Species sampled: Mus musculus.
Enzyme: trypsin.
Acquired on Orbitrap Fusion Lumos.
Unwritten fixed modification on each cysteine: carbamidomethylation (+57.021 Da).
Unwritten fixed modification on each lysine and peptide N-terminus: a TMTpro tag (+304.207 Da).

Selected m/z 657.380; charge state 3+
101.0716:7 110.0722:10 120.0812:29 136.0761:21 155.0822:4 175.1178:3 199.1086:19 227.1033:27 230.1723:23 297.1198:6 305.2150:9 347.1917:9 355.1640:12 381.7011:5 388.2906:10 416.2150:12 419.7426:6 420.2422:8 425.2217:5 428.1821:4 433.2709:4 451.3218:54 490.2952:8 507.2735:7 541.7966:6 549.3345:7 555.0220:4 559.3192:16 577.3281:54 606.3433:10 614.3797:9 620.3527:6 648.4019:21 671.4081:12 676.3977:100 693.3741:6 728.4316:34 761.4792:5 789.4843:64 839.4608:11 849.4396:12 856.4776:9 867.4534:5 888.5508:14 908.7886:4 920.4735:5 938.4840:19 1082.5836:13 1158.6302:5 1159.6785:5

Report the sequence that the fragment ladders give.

Neutral mass 1969.118 Da (precursor m/z 657.380, 3+).

y series, C-terminal residue first, counted from water plus a proton (19.018):
y1 451.3218: +432.3040 = K(+304.21)
y2 614.3797: +163.0579 = Y
y3 671.4081: +57.0284 = G
y4 728.4316: +57.0235 = G
y 1082.5836: +354.1520 = a stretch of undetermined residues
Taking the last y ion from MH+ leaves 887.54 = a stretch of undetermined residues

b-ion ladder, read starting at the N-terminus, from a single proton (1.007):
b 433.2709: +432.2636 = a gap that fits Q, or A + G, after taking off the terminal +304.21 (order open)
b 490.2952: +57.0243 = G
b 577.3281: +87.0329 = S
b 676.3977: +99.0696 = V
b 789.4843: +113.0866 = L/I
b 888.5508: +99.0665 = V

What the steps support is [432.2636 Da]GSVLV[354.1520 Da]GGYK; they leave the rest open. Mass does not tell L from I, so L stands for either.

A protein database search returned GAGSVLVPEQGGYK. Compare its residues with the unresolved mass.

- (+304.21)-GA: calculated 432.266, observed 432.2636
- PEQ: calculated 354.154, observed 354.1520
Total: 1969.113 Da calculated, 1969.118 Da from the precursor.

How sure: 99%
What each peak is: imm. Q 101.0716 | imm. Y 136.0761 | internal PE-CO 199.1086 | internal PE 227.1033 | intact tag 305.2150 | internal PEQ 355.1640 | b(2) 433.2709 | y(1) 451.3218 | b(3) 490.2952 | y(7)^2+ 541.7966 | a(4) 549.3345 | b(4)-H2O 559.3192 | b(4) 577.3281 | y(2) 614.3797 | a(5) 648.4019 | y(3) 671.4081 | b(5) 676.3977 | y(4) 728.4316 | b(6) 789.4843 | y(5)-NH3 839.4608 | b(7) 888.5508 | y(7) 1082.5836